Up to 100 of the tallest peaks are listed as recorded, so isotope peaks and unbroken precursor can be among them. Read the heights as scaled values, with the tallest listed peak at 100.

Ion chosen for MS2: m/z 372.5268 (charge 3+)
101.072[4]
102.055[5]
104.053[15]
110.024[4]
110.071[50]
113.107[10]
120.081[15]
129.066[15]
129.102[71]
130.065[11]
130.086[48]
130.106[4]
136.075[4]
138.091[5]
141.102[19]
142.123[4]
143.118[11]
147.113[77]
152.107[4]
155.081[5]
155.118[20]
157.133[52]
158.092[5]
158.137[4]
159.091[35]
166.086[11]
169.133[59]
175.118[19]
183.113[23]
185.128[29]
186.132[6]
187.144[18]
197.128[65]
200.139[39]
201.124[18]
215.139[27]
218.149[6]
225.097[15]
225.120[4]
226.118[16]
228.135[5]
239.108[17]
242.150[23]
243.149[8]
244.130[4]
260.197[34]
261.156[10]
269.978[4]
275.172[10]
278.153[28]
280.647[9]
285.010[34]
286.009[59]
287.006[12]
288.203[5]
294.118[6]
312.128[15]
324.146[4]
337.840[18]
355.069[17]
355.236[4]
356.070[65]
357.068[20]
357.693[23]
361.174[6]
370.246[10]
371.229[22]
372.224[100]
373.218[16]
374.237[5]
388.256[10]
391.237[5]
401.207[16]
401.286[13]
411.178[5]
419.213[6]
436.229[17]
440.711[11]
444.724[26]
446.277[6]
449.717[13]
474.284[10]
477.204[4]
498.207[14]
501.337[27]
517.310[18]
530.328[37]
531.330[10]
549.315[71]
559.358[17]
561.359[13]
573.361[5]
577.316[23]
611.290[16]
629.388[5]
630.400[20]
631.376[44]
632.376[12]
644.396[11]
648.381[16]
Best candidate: NLSSHWLMK
Est. probability: 0.99
Molecular formula: C50H78N14O13S
Precursor mass error: -0.7 ppm
Intensity explained: 26%
Bonds covered: 7 of 8
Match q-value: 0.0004
Source protein: Thymocyte nuclear protein 1 (THYN1, Q9P016)
Organism: Homo sapiens
Neutral mass: 1114.559 Da
Fragment ions:
- immonium M, 104.053
- immonium H, 110.071
- y1-H2O, 129.102
- y1-NH3, 130.086
- y1-H2O 13C, 130.106
- y1, 147.113
- immonium W, 159.091
- a2, 200.139
- b2, 228.135
- y2, 278.153
- y4-NH3 2+, 280.647
- internal-SSH-H2O, 294.118
- internal-SSH, 312.128
- y5 2+, 357.693
- y3, 391.237
- y6 2+, 401.207
- internal-SHW, 411.178
- y7 2+, 444.724
- internal-SSHW, 498.207
- y4, 577.316

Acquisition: Species sampled: Homo sapiens. Recorded for this sample: material: tumor tissue; clinical group: adamantinomatous craniopharyngioma. Digestion of the proteins employed trypsin. These are HCD spectra acquired on Q Exactive Plus.